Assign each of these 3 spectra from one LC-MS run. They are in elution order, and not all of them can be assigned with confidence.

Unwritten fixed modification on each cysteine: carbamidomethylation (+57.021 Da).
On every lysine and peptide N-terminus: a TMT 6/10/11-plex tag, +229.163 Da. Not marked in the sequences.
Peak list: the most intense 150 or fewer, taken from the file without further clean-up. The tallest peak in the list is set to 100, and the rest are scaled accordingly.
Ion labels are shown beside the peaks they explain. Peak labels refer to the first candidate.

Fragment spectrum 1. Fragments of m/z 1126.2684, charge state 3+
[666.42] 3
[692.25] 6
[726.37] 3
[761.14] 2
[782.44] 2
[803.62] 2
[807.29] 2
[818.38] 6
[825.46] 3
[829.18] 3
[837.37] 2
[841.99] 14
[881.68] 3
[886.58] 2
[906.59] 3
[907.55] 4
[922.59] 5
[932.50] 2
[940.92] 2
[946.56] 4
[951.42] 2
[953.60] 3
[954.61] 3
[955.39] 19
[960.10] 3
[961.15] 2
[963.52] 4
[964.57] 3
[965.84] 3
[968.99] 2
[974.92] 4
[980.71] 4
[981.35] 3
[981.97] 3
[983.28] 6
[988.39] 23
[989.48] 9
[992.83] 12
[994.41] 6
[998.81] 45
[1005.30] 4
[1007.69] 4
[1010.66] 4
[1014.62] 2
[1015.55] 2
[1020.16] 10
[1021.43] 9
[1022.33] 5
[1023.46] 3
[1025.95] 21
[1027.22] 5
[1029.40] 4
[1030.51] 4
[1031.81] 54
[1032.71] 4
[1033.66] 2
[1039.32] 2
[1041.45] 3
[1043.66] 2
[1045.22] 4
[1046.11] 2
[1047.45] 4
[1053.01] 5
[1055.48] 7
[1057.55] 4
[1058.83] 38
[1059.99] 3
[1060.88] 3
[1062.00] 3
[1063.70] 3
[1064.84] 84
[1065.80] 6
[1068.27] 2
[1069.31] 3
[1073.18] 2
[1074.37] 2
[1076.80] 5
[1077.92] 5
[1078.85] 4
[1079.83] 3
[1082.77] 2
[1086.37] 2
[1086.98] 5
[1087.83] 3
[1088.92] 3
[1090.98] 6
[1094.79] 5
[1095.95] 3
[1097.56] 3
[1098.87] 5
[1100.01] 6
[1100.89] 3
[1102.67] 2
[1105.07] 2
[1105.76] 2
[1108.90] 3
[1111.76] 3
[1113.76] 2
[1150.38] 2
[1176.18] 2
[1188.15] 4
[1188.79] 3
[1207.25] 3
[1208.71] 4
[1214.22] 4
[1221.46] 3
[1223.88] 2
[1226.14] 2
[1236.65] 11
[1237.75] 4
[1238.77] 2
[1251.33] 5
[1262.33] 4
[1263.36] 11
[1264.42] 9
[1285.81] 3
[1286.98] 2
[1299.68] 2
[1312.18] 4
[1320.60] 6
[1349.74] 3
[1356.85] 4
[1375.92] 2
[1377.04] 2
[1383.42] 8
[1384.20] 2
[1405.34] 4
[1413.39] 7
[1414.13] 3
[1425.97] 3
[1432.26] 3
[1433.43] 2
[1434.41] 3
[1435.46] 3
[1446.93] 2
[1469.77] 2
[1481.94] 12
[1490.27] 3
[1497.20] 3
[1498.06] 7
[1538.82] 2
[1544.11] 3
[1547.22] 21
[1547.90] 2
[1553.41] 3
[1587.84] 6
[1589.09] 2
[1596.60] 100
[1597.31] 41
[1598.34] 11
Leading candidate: unassigned

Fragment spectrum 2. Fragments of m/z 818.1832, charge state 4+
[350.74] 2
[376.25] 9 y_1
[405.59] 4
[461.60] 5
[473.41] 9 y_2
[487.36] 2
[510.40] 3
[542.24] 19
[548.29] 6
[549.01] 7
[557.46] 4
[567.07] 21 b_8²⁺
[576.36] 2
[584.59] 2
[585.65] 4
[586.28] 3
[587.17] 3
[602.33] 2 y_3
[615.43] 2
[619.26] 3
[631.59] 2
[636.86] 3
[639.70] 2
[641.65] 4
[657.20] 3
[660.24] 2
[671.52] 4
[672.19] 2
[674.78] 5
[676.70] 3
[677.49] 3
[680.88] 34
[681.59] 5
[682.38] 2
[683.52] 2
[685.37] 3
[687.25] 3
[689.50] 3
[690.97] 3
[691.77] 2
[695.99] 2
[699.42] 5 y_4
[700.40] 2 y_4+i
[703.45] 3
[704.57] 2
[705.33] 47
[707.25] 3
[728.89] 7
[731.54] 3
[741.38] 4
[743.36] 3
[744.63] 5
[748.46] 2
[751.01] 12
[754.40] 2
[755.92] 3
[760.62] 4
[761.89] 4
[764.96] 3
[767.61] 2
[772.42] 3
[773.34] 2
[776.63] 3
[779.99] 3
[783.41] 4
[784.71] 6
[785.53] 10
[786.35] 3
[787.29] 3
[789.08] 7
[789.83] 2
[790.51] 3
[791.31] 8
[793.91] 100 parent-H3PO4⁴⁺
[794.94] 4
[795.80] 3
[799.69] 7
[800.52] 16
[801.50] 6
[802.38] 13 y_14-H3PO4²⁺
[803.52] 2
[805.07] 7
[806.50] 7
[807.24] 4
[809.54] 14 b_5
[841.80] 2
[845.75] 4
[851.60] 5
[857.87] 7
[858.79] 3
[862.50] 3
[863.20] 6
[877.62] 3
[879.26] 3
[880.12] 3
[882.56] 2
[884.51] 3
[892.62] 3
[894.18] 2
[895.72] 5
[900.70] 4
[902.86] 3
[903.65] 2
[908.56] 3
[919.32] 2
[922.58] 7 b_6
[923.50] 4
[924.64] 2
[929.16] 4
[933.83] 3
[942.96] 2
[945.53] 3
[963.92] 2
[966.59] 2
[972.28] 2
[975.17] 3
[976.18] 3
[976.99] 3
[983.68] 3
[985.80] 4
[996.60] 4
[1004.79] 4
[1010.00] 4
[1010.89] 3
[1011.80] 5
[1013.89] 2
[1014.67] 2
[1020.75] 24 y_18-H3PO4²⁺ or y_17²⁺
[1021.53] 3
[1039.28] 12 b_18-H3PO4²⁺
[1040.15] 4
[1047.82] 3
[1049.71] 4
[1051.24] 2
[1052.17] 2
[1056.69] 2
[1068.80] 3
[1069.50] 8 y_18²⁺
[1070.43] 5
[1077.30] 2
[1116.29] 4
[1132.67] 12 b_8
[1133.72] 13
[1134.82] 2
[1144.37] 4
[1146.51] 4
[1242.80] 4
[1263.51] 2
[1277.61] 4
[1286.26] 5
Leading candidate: HLLTDLPLPPELPGGDLS(+79.97)PPDSPEPK - very likely
Cleavages seen: 7 of 25

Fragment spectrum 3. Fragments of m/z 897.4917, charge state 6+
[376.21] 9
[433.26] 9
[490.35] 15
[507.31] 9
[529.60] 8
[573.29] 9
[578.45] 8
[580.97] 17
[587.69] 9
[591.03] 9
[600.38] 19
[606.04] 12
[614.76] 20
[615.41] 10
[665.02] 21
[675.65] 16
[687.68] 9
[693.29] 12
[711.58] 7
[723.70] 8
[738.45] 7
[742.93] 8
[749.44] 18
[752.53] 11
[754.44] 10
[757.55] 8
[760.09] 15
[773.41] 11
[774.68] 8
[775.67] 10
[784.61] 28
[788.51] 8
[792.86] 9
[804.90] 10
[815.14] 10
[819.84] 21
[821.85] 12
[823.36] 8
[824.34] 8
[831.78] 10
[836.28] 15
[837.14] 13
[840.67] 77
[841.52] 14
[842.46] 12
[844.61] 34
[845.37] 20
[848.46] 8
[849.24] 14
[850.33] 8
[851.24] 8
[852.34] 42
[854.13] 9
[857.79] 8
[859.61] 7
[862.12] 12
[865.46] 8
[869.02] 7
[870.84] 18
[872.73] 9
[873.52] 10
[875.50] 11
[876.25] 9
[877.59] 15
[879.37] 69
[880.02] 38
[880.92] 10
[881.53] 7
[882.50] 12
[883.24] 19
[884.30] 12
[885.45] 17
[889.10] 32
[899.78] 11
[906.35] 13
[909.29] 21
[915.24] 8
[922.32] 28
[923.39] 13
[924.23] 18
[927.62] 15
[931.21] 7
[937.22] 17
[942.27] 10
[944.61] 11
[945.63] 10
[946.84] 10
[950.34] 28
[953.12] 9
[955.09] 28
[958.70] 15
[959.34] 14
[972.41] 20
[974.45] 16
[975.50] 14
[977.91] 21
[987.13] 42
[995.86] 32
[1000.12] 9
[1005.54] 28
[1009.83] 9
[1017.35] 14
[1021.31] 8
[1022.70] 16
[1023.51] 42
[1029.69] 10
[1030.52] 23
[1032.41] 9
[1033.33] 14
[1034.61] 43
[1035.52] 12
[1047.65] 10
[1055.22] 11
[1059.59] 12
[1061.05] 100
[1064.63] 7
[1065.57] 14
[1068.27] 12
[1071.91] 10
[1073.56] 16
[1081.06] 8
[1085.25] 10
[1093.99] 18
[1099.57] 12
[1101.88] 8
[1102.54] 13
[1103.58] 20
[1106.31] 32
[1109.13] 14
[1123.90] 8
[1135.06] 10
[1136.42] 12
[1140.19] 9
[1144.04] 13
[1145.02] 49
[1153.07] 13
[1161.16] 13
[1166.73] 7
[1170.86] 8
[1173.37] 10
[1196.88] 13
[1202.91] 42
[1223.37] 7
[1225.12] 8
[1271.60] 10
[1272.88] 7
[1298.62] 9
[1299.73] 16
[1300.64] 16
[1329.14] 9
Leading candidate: not identified

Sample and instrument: Sample from Homo sapiens. The sample: fraction: 5. Peptides were generated by digestion with trypsin. Instrument = Orbitrap Fusion Lumos; fragmentation = CID. Expect fragment mass errors of up to 0.5 m/z.